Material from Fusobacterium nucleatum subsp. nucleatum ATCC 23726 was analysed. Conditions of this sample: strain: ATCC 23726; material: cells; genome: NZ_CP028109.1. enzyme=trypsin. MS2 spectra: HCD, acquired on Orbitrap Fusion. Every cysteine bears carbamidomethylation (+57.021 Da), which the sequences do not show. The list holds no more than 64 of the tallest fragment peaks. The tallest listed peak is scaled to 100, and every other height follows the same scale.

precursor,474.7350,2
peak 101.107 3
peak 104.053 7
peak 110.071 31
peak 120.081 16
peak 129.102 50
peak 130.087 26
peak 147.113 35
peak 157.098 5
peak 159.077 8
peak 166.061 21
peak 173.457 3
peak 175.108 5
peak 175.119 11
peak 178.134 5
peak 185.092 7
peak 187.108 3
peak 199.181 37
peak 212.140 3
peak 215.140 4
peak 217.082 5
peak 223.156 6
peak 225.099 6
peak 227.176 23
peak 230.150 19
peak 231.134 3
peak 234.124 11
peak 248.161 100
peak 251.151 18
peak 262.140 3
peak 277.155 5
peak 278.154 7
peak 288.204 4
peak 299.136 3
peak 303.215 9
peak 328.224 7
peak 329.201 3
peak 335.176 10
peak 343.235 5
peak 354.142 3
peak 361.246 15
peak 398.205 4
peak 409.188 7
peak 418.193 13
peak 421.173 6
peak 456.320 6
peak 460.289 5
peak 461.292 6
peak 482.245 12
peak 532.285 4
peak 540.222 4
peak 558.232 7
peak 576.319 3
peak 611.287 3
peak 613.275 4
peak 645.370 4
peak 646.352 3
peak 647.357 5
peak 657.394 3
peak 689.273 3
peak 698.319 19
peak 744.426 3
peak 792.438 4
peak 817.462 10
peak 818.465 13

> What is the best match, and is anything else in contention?
1. IHSEFGMK | 0.99

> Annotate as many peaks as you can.
129.102 is y1-H2O, 147.113 is y1, 110.071 is H immonium, 130.087 is y1-NH3, 698.319 is y6, 251.151 is b2, 120.081 is F immonium, 418.193 is y7++, 482.245 is y4, 335.176 is y3, 104.053 is M immonium, 278.154 is y2, 409.188 is y7-H2O++, 223.156 is a2, 421.173 is internal SEFG, 101.107 is K immonium, 611.287 is y5, 354.142 is internal HSE

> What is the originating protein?
D-alanine--D-alanine ligase (ddl, Q8RDQ4), residues 225 to 232.

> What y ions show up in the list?
y1, y2, y3, y4, y5, y6 and y7.